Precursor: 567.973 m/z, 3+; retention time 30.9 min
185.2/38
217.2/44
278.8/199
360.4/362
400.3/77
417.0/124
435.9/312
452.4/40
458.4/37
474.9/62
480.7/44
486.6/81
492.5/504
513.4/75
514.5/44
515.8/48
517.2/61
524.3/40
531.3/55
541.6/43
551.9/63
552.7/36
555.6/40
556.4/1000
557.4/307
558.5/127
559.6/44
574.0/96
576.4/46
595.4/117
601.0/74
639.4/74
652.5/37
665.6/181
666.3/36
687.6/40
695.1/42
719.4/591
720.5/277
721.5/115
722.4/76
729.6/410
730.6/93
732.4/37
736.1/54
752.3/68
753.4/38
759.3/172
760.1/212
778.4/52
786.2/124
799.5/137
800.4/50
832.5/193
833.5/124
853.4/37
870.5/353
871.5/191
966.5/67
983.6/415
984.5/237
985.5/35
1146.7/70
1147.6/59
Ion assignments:
719.4	y6
360.4	y6^2
832.5	y7
417.0	y7^2
452.4	y8^2
695.1	y12^2
759.3	y13^2
185.2	b2
799.5	b7
400.3	b7^2
870.5	b8
435.9	b8^2
983.6	b9
492.5	b9^2
652.5	b6-H2O
853.4	b8-NH3
966.5	b9-NH3
278.8	y5^2 or b5^2
556.4	y5 or b5
574.0	y10^2 or b10^2
720.5	y6 iso1
800.4	b7 iso1
833.5	y7 iso1
871.5	b8 iso1
984.5	b9 iso1
Top hit: AIEELNEALYPIAQK - 99%
Modifications: none
Intensity explained: 63%
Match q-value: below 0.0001
Protein: Chaperone protein DnaK (dnaK, A0AAC9QTZ0)
Position in protein: 560-574

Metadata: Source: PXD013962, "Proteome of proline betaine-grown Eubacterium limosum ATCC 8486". Sample source (organism): Eubacterium limosum. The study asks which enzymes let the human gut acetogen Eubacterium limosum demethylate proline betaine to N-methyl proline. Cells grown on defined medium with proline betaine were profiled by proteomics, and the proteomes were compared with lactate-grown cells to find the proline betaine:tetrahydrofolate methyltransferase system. The sample: strain: ATCC 8486; material: cells; medium: defined medium with 50 mM proline betaine; treatment: growth substrate proline betaine. The digesting enzyme was trypsin. Spectra from Orbitrap Fusion. Low-resolution MS/MS; allow 0.5 m/z on fragment masses.